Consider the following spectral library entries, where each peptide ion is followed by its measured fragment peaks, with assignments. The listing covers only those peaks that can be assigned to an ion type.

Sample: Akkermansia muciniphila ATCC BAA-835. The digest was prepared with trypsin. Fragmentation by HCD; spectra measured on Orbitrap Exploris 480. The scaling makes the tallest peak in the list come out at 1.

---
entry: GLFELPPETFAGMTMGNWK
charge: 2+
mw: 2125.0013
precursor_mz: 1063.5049
MZ: [120.08,129.10,143.12,159.09,171.11,199.11,227.10,249.12,277.12,318.18,324.15,333.19,390.20,419.23,447.22,504.26,532.31,542.29,560.31,572.27,629.37,643.31,657.36,735.34,774.86,783.86,831.38,840.40,867.39,924.40,984.51,995.44,1054.52,1142.53,1243.56,1372.67,1469.66,1548.71,1549.70,1566.71,1679.82]
RelativeIntensity: [0.172,0.105,0.032,0.063,0.045,0.026,0.019,0.019,0.213,0.146,0.031,0.025,0.083,0.089,0.269,0.026,0.128,0.026,0.052,0.022,0.024,0.023,0.024,0.069,0.038,1.000,0.023,0.018,0.023,0.070,0.022,0.062,0.021,0.051,0.062,0.023,0.145,0.038,0.047,0.701,0.023]
ion: ["imm F","y1-H2O","a2","imm W","b2","int(PE-CO)","int(PE)","int(TF)","int(FE)","b3","int(PPE)","y2","int(LFE)","a4","b4","y4","a5","b5-H2O","b5","int(PPETF)","a6","int(PPETFA)","b6","y13++","y14-H2O++","y14++","y15-H2O++","y15++","y7","y8","b9","y9","precursor-H2O++","y10","y11","b13-H2O","y13","y14-H2O","y14-NH3","y14","y15"]
Assignment confidence: 99%

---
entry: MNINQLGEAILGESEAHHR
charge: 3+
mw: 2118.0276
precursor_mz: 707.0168
MZ: [104.05,110.07,175.12,229.06,246.09,258.11,312.18,356.19,359.17,371.19,449.24,461.71,518.25,520.28,610.31,649.32,703.34,736.35,759.89,814.91,815.40,823.92,865.39,872.43,880.94,922.41,937.48,1035.50,1148.58,1219.62,1405.69]
RelativeIntensity: [0.500,0.785,0.172,0.121,1.000,0.097,0.176,0.179,0.137,0.134,0.130,0.104,0.167,0.137,0.162,0.136,0.488,0.257,0.347,0.082,0.232,0.168,0.166,0.096,0.448,0.943,0.238,0.655,0.187,0.147,0.163]
ion: ["imm M","imm H","y1","b2-NH3","b2","int(GEA)","y2","int(INQ)","b3","int(LGEA)","y3","y8++","y9++","y4","y11++","y5","y13++","y6","y14++","y15-H2O++","y15-NH3++","y15++","y7","y16-NH3++","y16++","y8","y17++","y9","y10","y11","y13"]
Assignment confidence: 99%